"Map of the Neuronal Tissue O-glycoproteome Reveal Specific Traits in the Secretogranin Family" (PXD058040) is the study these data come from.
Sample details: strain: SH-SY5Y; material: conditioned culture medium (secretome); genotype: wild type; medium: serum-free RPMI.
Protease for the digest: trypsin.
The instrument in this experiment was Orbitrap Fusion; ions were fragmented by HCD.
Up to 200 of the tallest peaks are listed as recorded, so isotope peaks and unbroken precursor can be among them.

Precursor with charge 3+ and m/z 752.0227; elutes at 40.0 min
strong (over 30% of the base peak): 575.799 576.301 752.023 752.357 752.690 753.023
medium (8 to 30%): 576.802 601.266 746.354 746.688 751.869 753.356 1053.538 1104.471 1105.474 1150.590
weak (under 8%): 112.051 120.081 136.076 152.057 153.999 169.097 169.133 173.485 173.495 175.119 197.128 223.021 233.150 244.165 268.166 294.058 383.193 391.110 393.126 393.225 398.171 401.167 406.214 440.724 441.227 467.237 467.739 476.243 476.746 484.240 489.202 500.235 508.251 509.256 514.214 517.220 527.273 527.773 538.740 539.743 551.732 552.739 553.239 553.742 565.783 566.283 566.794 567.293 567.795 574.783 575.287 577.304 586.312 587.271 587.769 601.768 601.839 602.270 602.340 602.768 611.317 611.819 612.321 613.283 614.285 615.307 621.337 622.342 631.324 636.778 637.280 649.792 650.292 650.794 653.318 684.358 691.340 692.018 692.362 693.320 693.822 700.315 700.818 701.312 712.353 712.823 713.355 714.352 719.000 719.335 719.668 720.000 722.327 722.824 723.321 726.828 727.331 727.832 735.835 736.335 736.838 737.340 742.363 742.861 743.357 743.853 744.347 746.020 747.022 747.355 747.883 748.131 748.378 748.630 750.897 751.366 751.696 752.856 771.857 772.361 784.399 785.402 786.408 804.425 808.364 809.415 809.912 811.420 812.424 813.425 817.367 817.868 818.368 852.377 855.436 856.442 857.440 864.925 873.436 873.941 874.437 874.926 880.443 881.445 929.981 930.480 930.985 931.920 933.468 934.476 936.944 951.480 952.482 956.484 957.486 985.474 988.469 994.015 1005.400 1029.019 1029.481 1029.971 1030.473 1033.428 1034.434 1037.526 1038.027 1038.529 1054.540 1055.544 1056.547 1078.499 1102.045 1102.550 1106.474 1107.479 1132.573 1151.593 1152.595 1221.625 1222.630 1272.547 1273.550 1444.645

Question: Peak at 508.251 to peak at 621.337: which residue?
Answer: Taking the difference yields 113.086, in agreement with leucine or isoleucine (L/I), residue mass 113.084.

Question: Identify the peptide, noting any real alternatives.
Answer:
- VPADTEVVC(+119.00)APPTAYIDFAR | fairly high

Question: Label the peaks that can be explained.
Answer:
mz,ion
120.081,imm F
136.076,imm Y
169.097,int(PA)
169.133,a2
175.119,y1
197.128,b2
268.166,b3
294.058,int(C(+119.00)A)
383.193,b4
391.110,int(C(+119.00)AP)
393.126,int(VC(+119.00)A)
393.225,y3
484.240,b5
508.251,y4
509.256,y4 M+1
514.214,int(PADTE)
527.273,y9^2
527.773,y9^2 M+1
566.794,y10-H2O^2
567.293,y10-H2O^2 M+1
567.795,y10-H2O^2 M+2
575.799,y10^2
576.301,y10^2 M+1
576.802,y10^2 M+2
577.304,y10^2 M+3
611.317,y11^2
611.819,y11^2 M+1
612.321,y11^2 M+2
613.283,b6
614.285,b6 M+1
621.337,y5
622.342,y5 M+1
684.358,a7
712.353,b7
713.355,b7 M+1
719.000,y19^3
719.335,y19^3 M+1
719.668,y19^3 M+2
720.000,y19^3 M+3
722.327,y12^2
722.824,y12^2 M+1
723.321,y12^2 M+2
746.020,prec-H2O^3
746.354,prec-NH3^3
746.688,prec-NH3^3 M+1
747.022,prec-NH3^3 M+2
747.355,prec-NH3^3 M+3
752.023,prec^3
752.357,prec^3 M+1
752.690,prec^3 M+2
753.023,prec^3 M+3
771.857,y13^2
772.361,y13^2 M+1
784.399,y6
785.402,y6 M+1
786.408,y6 M+2
811.420,b8
812.424,b8 M+1
813.425,b8 M+2
855.436,y7
856.442,y7 M+1
857.440,y7 M+2
956.484,y8
957.486,y8 M+1
1033.428,b9
1034.434,b9 M+1
1053.538,y9
1054.540,y9 M+1
1055.544,y9 M+2
1056.547,y9 M+3
1104.471,b10
1105.474,b10 M+1
1106.474,b10 M+2
1107.479,b10 M+3
1132.573,y10-H2O
1150.590,y10
1151.593,y10 M+1
1152.595,y10 M+2
1221.625,y11
1222.630,y11 M+1